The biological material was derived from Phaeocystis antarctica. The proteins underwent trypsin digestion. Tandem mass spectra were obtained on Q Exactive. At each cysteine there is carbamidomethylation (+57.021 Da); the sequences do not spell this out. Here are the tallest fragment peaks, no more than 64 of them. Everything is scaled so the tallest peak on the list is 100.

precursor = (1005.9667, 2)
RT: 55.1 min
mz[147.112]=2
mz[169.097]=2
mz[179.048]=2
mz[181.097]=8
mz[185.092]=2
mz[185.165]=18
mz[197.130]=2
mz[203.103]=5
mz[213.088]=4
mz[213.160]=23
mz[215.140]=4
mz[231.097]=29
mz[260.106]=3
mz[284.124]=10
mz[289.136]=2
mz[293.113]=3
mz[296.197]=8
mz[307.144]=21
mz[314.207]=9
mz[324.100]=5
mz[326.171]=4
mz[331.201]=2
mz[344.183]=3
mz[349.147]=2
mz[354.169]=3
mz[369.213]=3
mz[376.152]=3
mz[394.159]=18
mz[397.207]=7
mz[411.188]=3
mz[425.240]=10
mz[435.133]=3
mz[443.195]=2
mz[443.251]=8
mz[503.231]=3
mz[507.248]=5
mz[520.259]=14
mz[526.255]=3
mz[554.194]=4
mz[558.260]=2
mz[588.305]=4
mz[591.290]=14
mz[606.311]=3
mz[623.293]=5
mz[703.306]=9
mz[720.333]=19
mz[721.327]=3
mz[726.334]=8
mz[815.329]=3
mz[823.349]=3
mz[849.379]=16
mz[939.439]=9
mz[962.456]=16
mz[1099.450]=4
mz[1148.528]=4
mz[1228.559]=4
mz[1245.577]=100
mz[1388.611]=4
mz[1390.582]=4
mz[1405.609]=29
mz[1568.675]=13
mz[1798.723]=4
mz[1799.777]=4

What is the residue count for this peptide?
17 residues.

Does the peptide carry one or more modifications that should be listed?
No modification to report.

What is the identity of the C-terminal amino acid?
K = lysine.

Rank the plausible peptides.
VLTEYCPGEIEEANVCK
Reliability: near certain

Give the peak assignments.
147.112 [y1] | 185.165 [a2] | 197.130 [int LT-H2O] | 203.103 [int TE-CO] | 213.088 [int TE-H2O] | 213.160 [b2] | 215.140 [int LT] | 231.097 [int TE] | 260.106 [int VC] | 284.124 [int PGE] | 293.113 [int EY] | 296.197 [b3-H2O] | 307.144 [y2] | 314.207 [b3] | 324.100 [int YC] | 326.171 [int LTE-H2O] | 344.183 [int LTE] | 376.152 [int TEY-H2O] | 394.159 [int TEY] | 397.207 [int PGEI] | 425.240 [b4-H2O] | 443.251 [b4] | 503.231 [y4-NH3] | 507.248 [int LTEY] | 520.259 [y4] | 554.194 [int TEYC] | 588.305 [b5-H2O] | 591.290 [y5] | 606.311 [b5] | 623.293 [y11++] | 703.306 [y12++] | 720.333 [y6] | 849.379 [y7] | 962.456 [y8] | 1148.528 [y10] | 1228.559 [y11-NH3] | 1245.577 [y11] | 1405.609 [y12] | 1568.675 [y13]

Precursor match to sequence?
Theory gives m/z 1005.9610; the error is then +5.7 ppm.

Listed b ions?
b2, b3, b4 and b5.

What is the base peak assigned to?
m/z 1245.577 corresponds to y11, i.e. the last 11 residues (PGEIEEANVCK), charge 1+.

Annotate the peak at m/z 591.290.
m/z 591.290 corresponds to y5, i.e. the last 5 residues (ANVCK), charge 1+.